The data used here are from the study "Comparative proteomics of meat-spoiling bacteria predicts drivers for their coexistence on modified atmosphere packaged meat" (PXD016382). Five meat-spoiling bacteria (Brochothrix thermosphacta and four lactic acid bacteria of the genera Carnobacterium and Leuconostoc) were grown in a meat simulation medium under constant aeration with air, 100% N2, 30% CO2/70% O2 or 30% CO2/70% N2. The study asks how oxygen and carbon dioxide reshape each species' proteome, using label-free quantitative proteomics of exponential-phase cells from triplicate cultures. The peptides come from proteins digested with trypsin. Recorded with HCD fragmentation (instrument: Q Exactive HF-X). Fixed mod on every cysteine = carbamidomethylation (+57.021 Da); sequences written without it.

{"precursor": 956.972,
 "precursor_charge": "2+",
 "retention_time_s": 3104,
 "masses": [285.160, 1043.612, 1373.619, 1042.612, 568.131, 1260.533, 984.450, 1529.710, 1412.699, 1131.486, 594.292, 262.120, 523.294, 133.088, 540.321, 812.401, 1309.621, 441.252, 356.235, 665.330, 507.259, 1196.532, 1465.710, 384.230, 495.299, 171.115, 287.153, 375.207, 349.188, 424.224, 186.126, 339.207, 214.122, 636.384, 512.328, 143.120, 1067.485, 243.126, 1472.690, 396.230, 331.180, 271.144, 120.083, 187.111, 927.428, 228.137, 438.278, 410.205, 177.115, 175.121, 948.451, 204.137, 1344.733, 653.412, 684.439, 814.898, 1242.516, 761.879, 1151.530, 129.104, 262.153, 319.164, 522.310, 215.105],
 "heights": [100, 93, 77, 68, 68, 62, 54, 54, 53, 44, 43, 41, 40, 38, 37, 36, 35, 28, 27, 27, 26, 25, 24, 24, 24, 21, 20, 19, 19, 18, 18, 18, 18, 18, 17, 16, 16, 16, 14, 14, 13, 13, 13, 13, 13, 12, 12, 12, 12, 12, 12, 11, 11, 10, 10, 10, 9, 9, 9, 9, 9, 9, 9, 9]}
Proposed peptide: GLNVGVLEM[Oxidation]GDFASGTSSR
Match probability: 0.99
Runners-up: none close
Elemental formula: C79H129N23O30S
Matched intensity: 64%
Cleavages seen: 16 of 18
Measured neutral mass: 1911.929 Da
Residues the ladder does not order: G1-L2, G15-T16
Ions assigned: 175.12 [y1] | 262.15 [y2] | 349.19 [y3] | 507.26 [y5] | 594.29 [y6] | 665.33 [y7] | 812.40 [y8] | 927.43 [y9] | 984.45 [y10] | 1131.49 [y11] | 1260.53 [y12] | 1373.62 [y13] | 1472.69 [y14] | 1529.71 [y15] | 814.90 [y16++] | 171.12 [b2] | 285.16 [b3] | 384.23 [b4] | 441.25 [b5] | 540.32 [b6] | 653.41 [b7] | 331.18 [y3-H2O] | 1067.49 [y11-CH4SO] | 1196.53 [y12-CH4SO] | 1242.52 [y12-H2O] | 1309.62 [y13-CH4SO] | 1465.71 [y15-CH4SO] | 424.22 [b5-NH3] | 522.31 [b6-H2O] | 523.29 [b6-NH3] | 636.38 [b7-NH3] | 143.12 [a2] | 356.24 [a4] | 512.33 [a6] | 948.45 [p-NH3++] | 186.13 [NV-CO internal] | 214.12 [NV internal] | 228.14 [LN internal] | 271.14 [NVG internal] | 120.08 [immonium F]